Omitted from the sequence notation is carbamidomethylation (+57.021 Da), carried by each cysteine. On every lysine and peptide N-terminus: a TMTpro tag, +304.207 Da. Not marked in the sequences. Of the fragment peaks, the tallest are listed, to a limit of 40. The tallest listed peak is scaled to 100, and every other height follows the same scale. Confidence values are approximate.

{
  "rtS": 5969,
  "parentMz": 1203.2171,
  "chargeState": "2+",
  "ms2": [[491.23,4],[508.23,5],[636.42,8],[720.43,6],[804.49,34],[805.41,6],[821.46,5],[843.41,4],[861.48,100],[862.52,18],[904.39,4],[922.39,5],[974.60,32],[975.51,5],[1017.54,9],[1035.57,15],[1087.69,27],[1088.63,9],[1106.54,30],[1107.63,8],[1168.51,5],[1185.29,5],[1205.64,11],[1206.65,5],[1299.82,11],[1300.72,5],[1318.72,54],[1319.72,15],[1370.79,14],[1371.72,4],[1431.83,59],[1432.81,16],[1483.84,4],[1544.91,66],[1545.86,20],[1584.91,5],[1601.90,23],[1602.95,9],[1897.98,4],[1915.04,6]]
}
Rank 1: ADTGATTLAVLLIGPAGAGK
Assignment confidence: confident
Chemical formula: C95[13C]14H187N23[15N]4O32
Theoretical neutral mass: 2404.4187 Da
Precursor mass error: +0.4 ppm
Share of listed intensity explained: 94%
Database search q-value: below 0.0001
Protein: Putative secreted protein (KY5_1276c, A0A291Q495)
Species: Streptomyces formicae
Stretches of unproven order: A1-D2, T3-A5, P15-A16, G17-A18, G19-K20
Marked peaks:
508.23 → y(2) +GK
636.42 → y(4) +GA
804.49 → y(6) +PA
861.48 → y(7) +G
974.60 → y(8) +I
1087.69 → y(9) +L
1299.82 → y(11) +VL
1370.79 → y(12) +A
1483.84 → y(13) +L
1915.04 → y(18)
491.23 → b(2) +AD
720.43 → b(5) +TGA
821.46 → b(6) +T
922.39 → b(7) +T
1035.57 → b(8) +L
1106.54 → b(9) +A
1205.64 → b(10) +V
1318.72 → b(11) +L
1431.83 → b(12) +L
1544.91 → b(13) +I
1601.90 → b(14) +G
904.39 → b(7)-H2O
1017.54 → b(8)-H2O
805.41 → y(6) iso1
862.52 → y(7) iso1
975.51 → y(8) iso1
1107.63 → b(9) iso1
1206.65 → b(10) iso1
1319.72 → b(11) iso1
1371.72 → y(12) iso1
1432.81 → b(12) iso1
1545.86 → b(13) iso1
1602.95 → b(14) iso1

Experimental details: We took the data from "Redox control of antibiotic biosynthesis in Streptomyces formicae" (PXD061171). Sample origin: Streptomyces formicae. The sample: material: whole-cell biomass; medium: SFM agar; time: 5 days growth. Digestion: trypsin. Mass spectrometer: Orbitrap Eclipse. Fragmentation method: CID. Fragments were measured at unit resolution, so match them within 0.5 m/z.